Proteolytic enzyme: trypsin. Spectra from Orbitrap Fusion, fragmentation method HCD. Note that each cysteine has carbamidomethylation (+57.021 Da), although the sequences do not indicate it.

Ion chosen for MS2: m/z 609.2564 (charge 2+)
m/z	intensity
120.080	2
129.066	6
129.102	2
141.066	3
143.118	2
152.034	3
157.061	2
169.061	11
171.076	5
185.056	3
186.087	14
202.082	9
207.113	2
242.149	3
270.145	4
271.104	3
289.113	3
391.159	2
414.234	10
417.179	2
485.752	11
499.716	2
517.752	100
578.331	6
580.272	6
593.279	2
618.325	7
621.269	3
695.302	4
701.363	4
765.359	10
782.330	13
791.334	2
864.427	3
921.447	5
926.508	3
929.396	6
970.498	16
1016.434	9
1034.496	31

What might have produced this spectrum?
  SNSFSDEREF (confidence 0.99)

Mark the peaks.
mz,ion
120.080,Imm-F
185.056,b2-NH3+
202.082,b2+
271.104,b3-H2O+
289.113,b3+
499.716,y8-H2O++
580.272,y4+
695.302,y5+
782.330,y6+
929.396,y7+
1016.434,y8+

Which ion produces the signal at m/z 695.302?
At m/z 695.302: y5+, corresponding to the last 5 residues (DEREF), charge 1+.

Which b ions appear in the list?
b2 and b3.